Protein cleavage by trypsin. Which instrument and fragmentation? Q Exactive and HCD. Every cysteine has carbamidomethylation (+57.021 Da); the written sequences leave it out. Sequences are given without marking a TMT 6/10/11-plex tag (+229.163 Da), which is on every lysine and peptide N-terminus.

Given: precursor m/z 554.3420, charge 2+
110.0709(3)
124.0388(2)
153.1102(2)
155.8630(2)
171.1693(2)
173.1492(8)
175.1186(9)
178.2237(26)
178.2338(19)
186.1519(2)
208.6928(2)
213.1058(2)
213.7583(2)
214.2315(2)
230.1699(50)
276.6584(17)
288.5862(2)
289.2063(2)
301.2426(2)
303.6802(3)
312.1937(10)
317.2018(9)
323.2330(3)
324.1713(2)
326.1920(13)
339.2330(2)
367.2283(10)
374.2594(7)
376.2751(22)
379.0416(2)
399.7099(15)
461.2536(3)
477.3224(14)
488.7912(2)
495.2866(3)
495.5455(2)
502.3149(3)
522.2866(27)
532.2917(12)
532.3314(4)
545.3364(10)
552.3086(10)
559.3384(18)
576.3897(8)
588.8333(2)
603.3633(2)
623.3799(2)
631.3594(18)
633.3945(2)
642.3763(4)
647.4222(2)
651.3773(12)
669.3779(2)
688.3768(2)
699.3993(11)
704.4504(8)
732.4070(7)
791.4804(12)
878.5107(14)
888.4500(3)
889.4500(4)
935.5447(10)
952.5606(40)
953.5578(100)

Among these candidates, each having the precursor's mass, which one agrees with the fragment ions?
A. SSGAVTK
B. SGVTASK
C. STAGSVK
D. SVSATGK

Which one? A, SSGAVTK. Looking at matched b and y ions, we get 11 for A, 4 for B, 4 for C and 4 for D.

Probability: 99%
Labelled peaks:
m/z 230.1699: cleaved tag
m/z 289.2063: a1
m/z 317.2018: b1
m/z 376.2751: y1
m/z 461.2536: b3
m/z 477.3224: y2
m/z 532.2917: b4
m/z 545.3364: precursor-H2O²⁺
m/z 576.3897: y3
m/z 603.3633: a5
m/z 631.3594: b5
m/z 647.4222: y4
m/z 704.4504: y5
m/z 732.4070: b6
m/z 791.4804: y6